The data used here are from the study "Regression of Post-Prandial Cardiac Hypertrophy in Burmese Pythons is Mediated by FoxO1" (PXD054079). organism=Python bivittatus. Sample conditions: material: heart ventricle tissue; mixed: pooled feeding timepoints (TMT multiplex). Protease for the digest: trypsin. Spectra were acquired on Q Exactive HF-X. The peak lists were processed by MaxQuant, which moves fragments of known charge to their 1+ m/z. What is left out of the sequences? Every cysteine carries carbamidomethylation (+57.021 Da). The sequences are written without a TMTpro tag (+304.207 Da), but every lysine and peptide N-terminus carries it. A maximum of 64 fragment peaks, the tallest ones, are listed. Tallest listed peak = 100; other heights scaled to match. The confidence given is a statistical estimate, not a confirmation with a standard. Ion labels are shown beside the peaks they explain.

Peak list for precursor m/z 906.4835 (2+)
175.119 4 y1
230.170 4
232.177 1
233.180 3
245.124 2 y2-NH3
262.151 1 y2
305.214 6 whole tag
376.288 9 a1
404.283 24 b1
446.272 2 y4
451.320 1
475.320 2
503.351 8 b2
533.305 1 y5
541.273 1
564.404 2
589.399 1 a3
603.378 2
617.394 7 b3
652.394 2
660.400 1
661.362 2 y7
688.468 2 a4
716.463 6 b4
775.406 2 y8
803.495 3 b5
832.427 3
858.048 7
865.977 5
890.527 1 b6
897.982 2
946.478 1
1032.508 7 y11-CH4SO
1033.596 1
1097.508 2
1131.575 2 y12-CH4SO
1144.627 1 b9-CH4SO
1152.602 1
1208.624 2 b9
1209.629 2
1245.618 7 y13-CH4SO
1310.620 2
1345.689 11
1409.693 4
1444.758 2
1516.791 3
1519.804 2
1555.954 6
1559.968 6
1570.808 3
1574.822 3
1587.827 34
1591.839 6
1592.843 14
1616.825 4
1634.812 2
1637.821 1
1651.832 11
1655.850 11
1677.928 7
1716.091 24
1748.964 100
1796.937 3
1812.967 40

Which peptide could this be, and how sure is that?
VVNVSSM(ox)NGASALSR [almost certain]

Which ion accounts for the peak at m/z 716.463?
The ion at m/z 716.463 is b4, corresponding to the first 4 residues (VVNV), charge 1+.

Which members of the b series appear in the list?
b1, b2, b3, b4, b5, b6 and b9.

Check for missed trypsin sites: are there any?
No missed sites.